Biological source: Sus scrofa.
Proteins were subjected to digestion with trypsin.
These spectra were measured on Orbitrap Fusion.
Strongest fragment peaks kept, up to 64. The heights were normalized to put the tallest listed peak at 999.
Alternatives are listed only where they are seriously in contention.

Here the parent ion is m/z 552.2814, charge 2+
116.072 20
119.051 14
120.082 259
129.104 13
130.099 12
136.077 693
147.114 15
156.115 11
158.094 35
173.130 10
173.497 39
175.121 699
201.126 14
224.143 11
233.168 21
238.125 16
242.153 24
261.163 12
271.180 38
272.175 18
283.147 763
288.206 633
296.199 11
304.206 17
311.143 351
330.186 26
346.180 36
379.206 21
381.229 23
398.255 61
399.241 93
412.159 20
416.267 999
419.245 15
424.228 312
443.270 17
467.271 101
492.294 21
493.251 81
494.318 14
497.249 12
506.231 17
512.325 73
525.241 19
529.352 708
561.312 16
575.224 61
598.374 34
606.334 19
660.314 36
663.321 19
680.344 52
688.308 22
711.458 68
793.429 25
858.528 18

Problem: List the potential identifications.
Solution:
  YFLC[Trioxidation]LQLR - very likely, 90%

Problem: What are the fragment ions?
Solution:
120.082,Imm-F
136.077,Imm-Y
158.094,y1-NH3
175.121,y1
233.168,int. FL-CO
242.153,int. LQ
261.163,int. FL
271.180,y2-NH3
283.147,a2
288.206,y2
311.143,b2
398.255,y3-H2O
399.241,y3-NH3
412.159,int. FLC[Trioxidation]
416.267,y3
424.228,b3
506.231,int. LC[Trioxidation]LQ
512.325,y4-NH3
525.241,int. FLC[Trioxidation]L
529.352,y4
575.224,b4
660.314,a5
663.321,y5-NH3
680.344,y5
688.308,b5
793.429,y6

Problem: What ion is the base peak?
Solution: Identity of m/z 416.267: y3 - the last 3 residues (QLR), charge 1+.